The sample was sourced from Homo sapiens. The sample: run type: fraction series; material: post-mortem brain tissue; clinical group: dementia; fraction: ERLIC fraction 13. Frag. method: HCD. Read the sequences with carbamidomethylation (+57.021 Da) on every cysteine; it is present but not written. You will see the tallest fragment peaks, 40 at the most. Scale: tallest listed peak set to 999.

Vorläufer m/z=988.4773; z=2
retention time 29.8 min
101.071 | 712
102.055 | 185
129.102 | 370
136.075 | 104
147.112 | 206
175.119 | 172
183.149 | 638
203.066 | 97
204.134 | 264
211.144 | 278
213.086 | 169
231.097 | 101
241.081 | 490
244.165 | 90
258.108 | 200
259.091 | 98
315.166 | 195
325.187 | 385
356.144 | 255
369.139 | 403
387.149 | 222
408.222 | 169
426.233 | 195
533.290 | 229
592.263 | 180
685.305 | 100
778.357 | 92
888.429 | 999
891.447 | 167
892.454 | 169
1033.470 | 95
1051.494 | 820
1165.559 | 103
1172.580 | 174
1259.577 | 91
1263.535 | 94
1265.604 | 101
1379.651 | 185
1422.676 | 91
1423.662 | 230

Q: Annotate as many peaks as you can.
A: 147.112 [y1 +K], 204.134 [y2 +G], 533.290 [y5 +SLE], 888.429 [y8 +PEE], 1051.494 [y9 +Y], 1379.651 [y12 +NTI], 259.091 [b2 +EE], 387.149 [b3 +Q], 129.102 [y1-18], 315.166 [y3-18], 1033.470 [y9-18], 241.081 [b2-18], 369.139 [b3-18], 102.055 [a1], 231.097 [a2], 183.149 [int PI-28], 211.144 [int PI], 258.108 [int EQ], 325.187 [int PIN], 356.144 [int PEE], 426.233 [int PINT], 685.305 [int PEESLE], 101.071 [Imm-Q], 136.075 [Imm-Y]

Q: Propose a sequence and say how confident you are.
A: EEQPINTIYPEESLEGK
Confidence: secure, 99%

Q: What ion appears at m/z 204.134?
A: You are looking at y2 at m/z 204.134, which corresponds to the last 2 residues (GK), charge 1+.